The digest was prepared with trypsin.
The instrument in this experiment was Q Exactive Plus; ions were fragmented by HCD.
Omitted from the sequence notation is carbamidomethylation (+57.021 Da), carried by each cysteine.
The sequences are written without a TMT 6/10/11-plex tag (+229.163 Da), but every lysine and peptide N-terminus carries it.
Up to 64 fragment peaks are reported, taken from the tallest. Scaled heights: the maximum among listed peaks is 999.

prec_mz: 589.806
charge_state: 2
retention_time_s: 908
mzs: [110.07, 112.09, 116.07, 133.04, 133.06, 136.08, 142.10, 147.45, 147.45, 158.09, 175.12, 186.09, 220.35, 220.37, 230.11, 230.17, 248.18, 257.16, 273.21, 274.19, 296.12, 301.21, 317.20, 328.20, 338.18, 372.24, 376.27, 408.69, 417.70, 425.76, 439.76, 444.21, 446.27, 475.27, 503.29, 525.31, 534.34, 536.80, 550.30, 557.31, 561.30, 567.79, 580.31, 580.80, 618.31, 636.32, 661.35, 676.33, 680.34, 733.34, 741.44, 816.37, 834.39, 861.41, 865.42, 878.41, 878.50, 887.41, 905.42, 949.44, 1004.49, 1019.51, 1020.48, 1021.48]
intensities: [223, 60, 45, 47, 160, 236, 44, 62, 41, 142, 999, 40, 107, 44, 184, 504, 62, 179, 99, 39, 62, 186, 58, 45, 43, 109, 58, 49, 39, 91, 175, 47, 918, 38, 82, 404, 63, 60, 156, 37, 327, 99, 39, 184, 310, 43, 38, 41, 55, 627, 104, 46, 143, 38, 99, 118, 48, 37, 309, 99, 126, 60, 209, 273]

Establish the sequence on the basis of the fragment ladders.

The 2+ precursor at m/z 589.806 corresponds to a neutral mass of 1177.597 Da.

y ladder (C-terminus first), start = water + proton (19.018):
y1 175.12: +156.10 = R
y2 274.19: +99.07 = V
y4 446.27: +172.08 = a mass that would fit A + T
y5 561.30: +115.03 = D
y6 676.33: +115.03 = D
y8 878.41: +202.08 = a mass that would fit A + M, or T + T
Subtracting the last y ion from MH+: 300.19 = A with the terminal +229.16

b series, read from the N-terminus, starting from a proton (1.007):
b1 301.21: +300.20 = A with the terminal +229.16
b2 372.24: +71.03 = A
b3 503.29: +131.05 = M
b4 618.31: +115.02 = D
b5 733.34: +115.03 = D
b6 834.39: +101.05 = T
b7 905.42: +71.03 = A
b8 1004.49: +99.07 = V
Gap from the last b ion to MH+ - H2O: 156.10 = R

The peptide assignment is AAMDDTAVR, for which the calculated mass is 1177.596 Da.

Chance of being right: 99%
Marked peaks: 112.09: imm R-17, 158.09: y1-17, 175.12: y1, 230.17: cleaved tag, 257.16: y2-17, 273.21: a1, 274.19: y2, 301.21: b1, 328.20: y3-17, 372.24: b2, 446.27: y4, 503.29: b3, 561.30: y5, 580.80: prec-18^2+, 618.31: b4, 676.33: y6, 733.34: b5, 816.37: b6-18, 834.39: b6, 878.41: y8, 887.41: b7-18, 905.42: b7, 1004.49: b8